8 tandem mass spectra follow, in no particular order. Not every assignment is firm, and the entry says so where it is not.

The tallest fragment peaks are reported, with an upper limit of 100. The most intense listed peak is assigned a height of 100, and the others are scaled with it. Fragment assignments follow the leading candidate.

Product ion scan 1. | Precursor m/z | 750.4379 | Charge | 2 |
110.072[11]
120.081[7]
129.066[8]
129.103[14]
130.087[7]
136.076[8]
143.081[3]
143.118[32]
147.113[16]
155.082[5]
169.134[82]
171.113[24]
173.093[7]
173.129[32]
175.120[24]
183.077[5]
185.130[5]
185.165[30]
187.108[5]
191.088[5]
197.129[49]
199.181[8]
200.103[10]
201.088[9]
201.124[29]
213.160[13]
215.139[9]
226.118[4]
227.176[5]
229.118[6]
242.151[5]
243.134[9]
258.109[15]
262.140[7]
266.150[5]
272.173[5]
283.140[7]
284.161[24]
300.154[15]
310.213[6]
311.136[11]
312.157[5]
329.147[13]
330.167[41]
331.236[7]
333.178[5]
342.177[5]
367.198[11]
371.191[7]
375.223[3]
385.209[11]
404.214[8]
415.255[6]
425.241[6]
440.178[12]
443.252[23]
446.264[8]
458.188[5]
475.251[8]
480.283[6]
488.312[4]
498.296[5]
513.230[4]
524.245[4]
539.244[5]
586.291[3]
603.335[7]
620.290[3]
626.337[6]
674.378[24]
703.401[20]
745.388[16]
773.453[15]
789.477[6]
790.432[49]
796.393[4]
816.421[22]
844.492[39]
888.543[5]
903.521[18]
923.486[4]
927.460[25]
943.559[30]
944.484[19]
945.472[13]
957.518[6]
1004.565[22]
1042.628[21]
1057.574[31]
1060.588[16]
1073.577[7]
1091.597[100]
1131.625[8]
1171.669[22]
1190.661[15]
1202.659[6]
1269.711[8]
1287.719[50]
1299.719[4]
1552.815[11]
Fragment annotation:
| m/z | ion |
|---|---|
| 147.11 | y1 |
| 331.24 | y3 |
| 446.26 | y4 |
| 703.40 | y7 |
| 790.43 | y8 |
| 903.52 | y9 |
| 1004.57 | y10 |
| 1091.60 | y11 |
| 1190.66 | y12 |
| 1287.72 | y13 |
| 213.16 | b2 |
| 310.21 | b3 |
| 129.10 | y1-18 |
| 130.09 | y1-17 |
| 443.25 | y9-18^2 |
| 1073.58 | y11-18 |
| 1269.71 | y13-18 |
| 185.17 | a2 |
| 266.15 | int. PVS-18 |
| 284.16 | int. PVS |
| 300.15 | int. DAL |
| 385.21 | int. PVST |
| 498.30 | int. PVSTL |
Peptide matches: {"LVPVSTLSGTVDALK": "99%"}

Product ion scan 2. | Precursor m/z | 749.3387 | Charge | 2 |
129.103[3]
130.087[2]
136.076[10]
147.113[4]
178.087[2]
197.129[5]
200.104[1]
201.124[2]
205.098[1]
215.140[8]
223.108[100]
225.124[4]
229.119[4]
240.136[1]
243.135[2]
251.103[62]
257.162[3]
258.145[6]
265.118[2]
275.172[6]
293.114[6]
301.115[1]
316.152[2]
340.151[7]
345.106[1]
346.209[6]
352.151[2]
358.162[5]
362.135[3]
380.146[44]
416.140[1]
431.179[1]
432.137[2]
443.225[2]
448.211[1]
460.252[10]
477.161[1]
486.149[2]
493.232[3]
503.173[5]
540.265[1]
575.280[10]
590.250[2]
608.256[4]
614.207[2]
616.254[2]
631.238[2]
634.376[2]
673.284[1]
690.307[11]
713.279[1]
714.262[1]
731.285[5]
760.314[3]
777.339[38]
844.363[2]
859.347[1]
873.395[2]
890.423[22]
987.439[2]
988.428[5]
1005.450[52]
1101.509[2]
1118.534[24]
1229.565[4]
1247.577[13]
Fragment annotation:
| m/z | ion |
|---|---|
| 147.11 | y1 |
| 275.17 | y2 |
| 346.21 | y3 |
| 460.25 | y4 |
| 575.28 | y5 |
| 690.31 | y6 |
| 777.34 | y7 |
| 890.42 | y8 |
| 1005.45 | y9 |
| 1118.53 | y10 |
| 1247.58 | y11 |
| 251.10 | b2 |
| 380.15 | b3 |
| 493.23 | b4 |
| 608.26 | b5 |
| 129.10 | y1-18 |
| 130.09 | y1-17 |
| 257.16 | y2-18 |
| 258.15 | y2-17 |
| 443.23 | y4-17 |
| 673.28 | y6-17 |
| 760.31 | y7-17 |
| 873.40 | y8-17 |
| 987.44 | y9-18 |
| 988.43 | y9-17 |
| 1101.51 | y10-17 |
| 1229.57 | y11-18 |
| 362.14 | b3-18 |
| 590.25 | b5-18 |
| 223.11 | a2 |
| 352.15 | a3 |
| 200.10 | int. AQ |
| 201.12 | int. LS |
| 215.14 | int. EI-28 |
| 225.12 | int. EI-18 |
| 229.12 | int. ID |
| 243.14 | int. EI |
| 265.12 | int. YE-28 |
| 293.11 | int. YE |
| 301.12 | int. DNA |
| 316.15 | int. DLS |
| 340.15 | int. EID-18 |
| 345.11 | int. DDN |
| 358.16 | int. EID |
| 416.14 | int. DDNA |
| 431.18 | int. DLSD |
| 432.14 | int. SDDN |
| 136.08 | imm Y |
Peptide matches: {"SYEIDLSDDNAQK": "99%"}

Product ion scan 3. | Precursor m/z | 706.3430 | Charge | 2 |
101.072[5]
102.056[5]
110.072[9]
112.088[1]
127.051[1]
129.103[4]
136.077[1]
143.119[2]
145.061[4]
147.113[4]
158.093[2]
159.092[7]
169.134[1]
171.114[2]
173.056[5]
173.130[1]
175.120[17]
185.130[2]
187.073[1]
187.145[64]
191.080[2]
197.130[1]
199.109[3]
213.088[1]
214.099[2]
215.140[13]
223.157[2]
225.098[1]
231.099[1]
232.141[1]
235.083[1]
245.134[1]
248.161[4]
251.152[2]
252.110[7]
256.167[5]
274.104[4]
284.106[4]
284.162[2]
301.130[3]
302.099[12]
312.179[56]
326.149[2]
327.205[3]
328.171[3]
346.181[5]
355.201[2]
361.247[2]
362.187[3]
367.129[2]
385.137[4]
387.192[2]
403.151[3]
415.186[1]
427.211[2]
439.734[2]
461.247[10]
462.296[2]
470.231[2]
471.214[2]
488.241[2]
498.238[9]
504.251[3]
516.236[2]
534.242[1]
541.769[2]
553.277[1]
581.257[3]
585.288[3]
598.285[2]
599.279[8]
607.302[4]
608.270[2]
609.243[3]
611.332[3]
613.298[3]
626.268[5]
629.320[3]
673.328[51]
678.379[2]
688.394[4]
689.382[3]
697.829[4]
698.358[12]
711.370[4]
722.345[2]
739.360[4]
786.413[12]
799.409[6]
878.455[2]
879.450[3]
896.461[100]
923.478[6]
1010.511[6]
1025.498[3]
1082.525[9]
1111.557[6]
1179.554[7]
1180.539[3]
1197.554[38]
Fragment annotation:
| m/z | ion |
|---|---|
| 175.12 | y1 |
| 232.14 | y2 |
| 461.25 | y4 |
| 673.33 | y6 |
| 786.41 | y7 |
| 923.48 | y8 |
| 1010.51 | y9 |
| 1111.56 | y10 |
| 613.30 | y11^2 |
| 301.13 | b2 |
| 626.27 | b5 |
| 739.36 | b6 |
| 1180.54 | b10 |
| 158.09 | y1-17 |
| 284.11 | b2-17 |
| 608.27 | b5-18 |
| 609.24 | b5-17 |
| 697.83 | parent-17^2 |
| 326.15 | int. TSH |
| 101.07 | imm Q |
| 110.07 | imm H |
| 112.09 | imm R-17 |
| 159.09 | imm W |
Peptide matches: {"WNTSHIPDQTGR": "90%"}

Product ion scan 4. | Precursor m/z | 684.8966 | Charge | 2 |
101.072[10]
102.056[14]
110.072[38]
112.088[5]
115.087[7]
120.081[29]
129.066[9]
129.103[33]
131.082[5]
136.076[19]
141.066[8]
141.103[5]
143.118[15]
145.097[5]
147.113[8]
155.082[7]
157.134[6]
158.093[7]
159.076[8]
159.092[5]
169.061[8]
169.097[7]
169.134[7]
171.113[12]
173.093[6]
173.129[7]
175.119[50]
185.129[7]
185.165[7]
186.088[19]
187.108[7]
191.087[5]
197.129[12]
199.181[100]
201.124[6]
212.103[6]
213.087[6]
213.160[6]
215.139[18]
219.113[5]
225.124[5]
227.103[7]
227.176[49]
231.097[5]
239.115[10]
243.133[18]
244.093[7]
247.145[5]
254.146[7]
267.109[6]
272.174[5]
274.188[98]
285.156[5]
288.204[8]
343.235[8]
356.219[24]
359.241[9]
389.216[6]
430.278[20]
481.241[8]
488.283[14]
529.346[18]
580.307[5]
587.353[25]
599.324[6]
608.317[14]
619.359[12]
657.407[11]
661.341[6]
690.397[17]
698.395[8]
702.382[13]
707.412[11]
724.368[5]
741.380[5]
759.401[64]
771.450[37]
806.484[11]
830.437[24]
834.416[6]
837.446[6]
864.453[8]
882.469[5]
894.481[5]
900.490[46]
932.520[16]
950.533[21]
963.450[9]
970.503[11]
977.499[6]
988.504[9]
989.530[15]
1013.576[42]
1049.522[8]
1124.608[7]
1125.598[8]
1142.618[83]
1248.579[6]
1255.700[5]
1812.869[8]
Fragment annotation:
| m/z | ion |
|---|---|
| 175.12 | y1 |
| 288.20 | y2 |
| 359.24 | y3 |
| 430.28 | y4 |
| 529.35 | y5 |
| 657.41 | y6 |
| 771.45 | y7 |
| 900.49 | y8 |
| 1013.58 | y9 |
| 1142.62 | y10 |
| 1255.70 | y11 |
| 227.18 | b2 |
| 356.22 | b3 |
| 158.09 | y1-17 |
| 1124.61 | y10-18 |
| 1125.60 | y10-17 |
| 199.18 | a2 |
| 101.07 | imm Q |
| 102.06 | imm E |
| 112.09 | imm R-17 |
Peptide matches: {"IIELENQVAALR": "99%"}

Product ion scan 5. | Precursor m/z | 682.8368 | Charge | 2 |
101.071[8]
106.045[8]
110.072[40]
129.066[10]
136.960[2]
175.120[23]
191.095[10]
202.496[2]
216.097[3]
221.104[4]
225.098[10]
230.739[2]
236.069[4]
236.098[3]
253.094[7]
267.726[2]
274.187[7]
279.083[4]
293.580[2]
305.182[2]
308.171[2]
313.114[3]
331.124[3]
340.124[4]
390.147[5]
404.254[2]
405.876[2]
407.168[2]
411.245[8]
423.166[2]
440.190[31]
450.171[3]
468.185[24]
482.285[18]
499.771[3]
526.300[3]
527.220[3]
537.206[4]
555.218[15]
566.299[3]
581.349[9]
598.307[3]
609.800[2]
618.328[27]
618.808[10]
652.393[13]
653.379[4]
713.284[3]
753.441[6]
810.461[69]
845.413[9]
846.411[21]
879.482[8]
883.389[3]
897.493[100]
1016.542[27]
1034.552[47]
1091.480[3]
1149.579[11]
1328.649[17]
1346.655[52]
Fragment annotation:
| m/z | ion |
|---|---|
| 175.12 | y1 |
| 274.19 | y2 |
| 411.25 | y3 |
| 482.29 | y4 |
| 581.35 | y5 |
| 652.39 | y6 |
| 753.44 | y7 |
| 810.46 | y8 |
| 897.49 | y9 |
| 1034.55 | y10 |
| 1149.58 | y11 |
| 618.81 | y12^2 |
| 129.07 | b2 |
| 216.10 | b3 |
| 331.12 | b4 |
| 468.19 | b5 |
| 555.22 | b6 |
| 713.28 | b8 |
| 883.39 | b10 |
| 1091.48 | b12 |
| 879.48 | y9-18 |
| 1016.54 | y10-18 |
| 609.80 | y12-18^2 |
| 313.11 | b4-18 |
| 450.17 | b5-18 |
| 537.21 | b6-18 |
| 101.07 | a2 |
| 440.19 | a5 |
| 527.22 | a6 |
| 225.10 | int. HS |
| 253.09 | int. DH |
| 308.17 | int. VAH |
| 340.12 | int. SDH |
| 110.07 | imm H |
Peptide matches: {"GASDHSGTAVAHVR": "99%"}

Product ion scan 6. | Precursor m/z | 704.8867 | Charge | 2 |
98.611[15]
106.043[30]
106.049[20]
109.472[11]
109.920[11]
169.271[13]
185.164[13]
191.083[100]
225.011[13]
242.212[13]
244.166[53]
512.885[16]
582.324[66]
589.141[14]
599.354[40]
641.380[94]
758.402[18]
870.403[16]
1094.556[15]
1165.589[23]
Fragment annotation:
| m/z | ion |
|---|---|
| 582.32 | b6 |
| 758.40 | b8-18 |
Peptide matches: {"GTVNLPHGTGKTAR": "60%"}

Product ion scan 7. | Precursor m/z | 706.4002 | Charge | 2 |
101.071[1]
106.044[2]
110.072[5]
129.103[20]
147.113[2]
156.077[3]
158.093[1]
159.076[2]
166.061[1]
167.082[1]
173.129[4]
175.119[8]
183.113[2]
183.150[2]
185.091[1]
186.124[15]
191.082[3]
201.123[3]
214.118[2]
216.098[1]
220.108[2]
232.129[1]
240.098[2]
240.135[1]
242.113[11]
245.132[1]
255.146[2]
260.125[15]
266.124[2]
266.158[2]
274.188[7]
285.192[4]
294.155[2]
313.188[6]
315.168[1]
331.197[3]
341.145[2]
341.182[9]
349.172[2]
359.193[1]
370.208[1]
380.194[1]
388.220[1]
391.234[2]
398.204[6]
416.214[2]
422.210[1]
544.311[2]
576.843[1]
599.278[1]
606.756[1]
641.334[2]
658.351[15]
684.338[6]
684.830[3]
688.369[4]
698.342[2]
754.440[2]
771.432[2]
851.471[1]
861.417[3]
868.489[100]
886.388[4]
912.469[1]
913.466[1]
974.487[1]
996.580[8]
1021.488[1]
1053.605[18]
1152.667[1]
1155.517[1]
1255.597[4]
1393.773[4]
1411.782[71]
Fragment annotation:
| m/z | ion |
|---|---|
| 175.12 | y1 |
| 274.19 | y2 |
| 658.35 | y6 |
| 771.43 | y7 |
| 868.49 | y8 |
| 996.58 | y9 |
| 1053.61 | y10 |
| 1152.67 | y11 |
| 576.84 | y11^2 |
| 159.08 | b2 |
| 260.13 | b3 |
| 359.19 | b4 |
| 416.21 | b5 |
| 544.31 | b6 |
| 754.44 | b8 |
| 158.09 | y1-17 |
| 641.33 | y6-17 |
| 851.47 | y8-17 |
| 242.11 | b3-18 |
| 341.18 | b4-18 |
| 398.20 | b5-18 |
| 232.13 | a3 |
| 331.20 | a4 |
| 388.22 | a5 |
| 1411.78 | parent |
| 173.13 | int. TV-28 |
| 183.11 | int. TV-18 |
| 186.12 | int. GK |
| 201.12 | int. TV |
| 285.19 | int. VGK |
| 315.17 | int. GTVG |
Peptide matches: {"TGTVGKPLPGTEVR": "99%"}

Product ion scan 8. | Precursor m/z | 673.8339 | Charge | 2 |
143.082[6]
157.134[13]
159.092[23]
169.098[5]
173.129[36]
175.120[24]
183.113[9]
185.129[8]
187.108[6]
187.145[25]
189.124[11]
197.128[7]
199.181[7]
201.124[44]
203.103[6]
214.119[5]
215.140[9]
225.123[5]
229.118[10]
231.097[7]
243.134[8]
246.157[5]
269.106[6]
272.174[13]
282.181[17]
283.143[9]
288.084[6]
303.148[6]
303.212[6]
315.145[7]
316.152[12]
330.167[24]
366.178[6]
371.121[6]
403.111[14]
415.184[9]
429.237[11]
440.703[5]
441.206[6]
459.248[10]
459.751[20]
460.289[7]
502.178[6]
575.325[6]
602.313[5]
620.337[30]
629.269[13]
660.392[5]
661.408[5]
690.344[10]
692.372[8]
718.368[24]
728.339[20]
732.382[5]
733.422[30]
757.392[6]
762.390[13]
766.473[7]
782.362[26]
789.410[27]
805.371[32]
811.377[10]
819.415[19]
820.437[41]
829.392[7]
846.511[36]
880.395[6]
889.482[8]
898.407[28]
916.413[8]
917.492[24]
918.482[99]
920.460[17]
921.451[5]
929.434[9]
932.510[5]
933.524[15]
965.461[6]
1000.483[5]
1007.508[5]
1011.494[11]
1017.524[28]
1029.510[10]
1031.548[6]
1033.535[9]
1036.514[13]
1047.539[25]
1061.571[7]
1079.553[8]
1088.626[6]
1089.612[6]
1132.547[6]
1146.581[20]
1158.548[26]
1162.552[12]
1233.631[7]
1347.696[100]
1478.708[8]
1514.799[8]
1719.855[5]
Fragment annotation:
| m/z | ion |
|---|---|
| 189.12 | y2 |
| 1146.58 | y11 |
| 629.27 | b6 |
| 728.34 | b7 |
| 829.39 | b8 |
| 916.41 | b9 |
| 1029.51 | b10 |
| 1158.55 | b11 |
| 811.38 | b8-18 |
| 898.41 | b9-18 |
| 1011.49 | b10-18 |
Peptide matches: {"AEHGYAVTSLELG": "90%"}

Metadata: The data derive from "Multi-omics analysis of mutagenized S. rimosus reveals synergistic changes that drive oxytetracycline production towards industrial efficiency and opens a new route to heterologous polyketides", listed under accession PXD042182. The sample under study is from Streptomyces rimosus subsp. rimosus. Protein digestion was performed with trypsin. MS/MS acquired on Q Exactive HF. The software merged each recognised isotope cluster into one peak at charge 1.